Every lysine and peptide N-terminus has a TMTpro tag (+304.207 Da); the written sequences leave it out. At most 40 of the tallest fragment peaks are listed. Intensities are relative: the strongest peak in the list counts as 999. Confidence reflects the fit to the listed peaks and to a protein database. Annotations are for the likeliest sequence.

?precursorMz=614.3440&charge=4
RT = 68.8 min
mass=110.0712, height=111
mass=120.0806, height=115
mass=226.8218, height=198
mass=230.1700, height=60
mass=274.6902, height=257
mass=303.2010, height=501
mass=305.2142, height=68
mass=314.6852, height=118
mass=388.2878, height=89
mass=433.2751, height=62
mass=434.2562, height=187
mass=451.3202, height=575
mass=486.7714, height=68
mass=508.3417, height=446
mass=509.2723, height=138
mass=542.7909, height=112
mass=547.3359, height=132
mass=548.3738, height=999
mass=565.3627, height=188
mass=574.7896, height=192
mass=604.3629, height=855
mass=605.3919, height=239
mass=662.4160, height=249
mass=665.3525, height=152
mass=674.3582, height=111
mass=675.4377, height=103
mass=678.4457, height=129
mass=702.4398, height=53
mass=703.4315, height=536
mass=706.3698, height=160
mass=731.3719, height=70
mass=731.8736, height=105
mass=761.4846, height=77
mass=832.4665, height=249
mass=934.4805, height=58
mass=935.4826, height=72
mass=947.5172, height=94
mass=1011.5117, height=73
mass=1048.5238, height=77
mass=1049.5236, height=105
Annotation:
* 120.0806 = imm F
* 274.6902 = y2^2
* 305.2142 = cleaved tag
* 434.2562 = b1
* 451.3202 = y1
* 547.3359 = b2
* 548.3738 = y2
* 604.3629 = b3
* 662.4160 = y3
* 675.4377 = a4
* 703.4315 = b4
* 761.4846 = y4
* 832.4665 = b5
Best match: EIGVETGGSNVQFAVNPK, 0.99
Modified residues: only the fixed ones
Theoretical neutral mass: 2453.3411 Da
Mass error: +2.3 ppm
Matched intensity: 54%

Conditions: Digest: trypsin. Acquired on Orbitrap Fusion Lumos.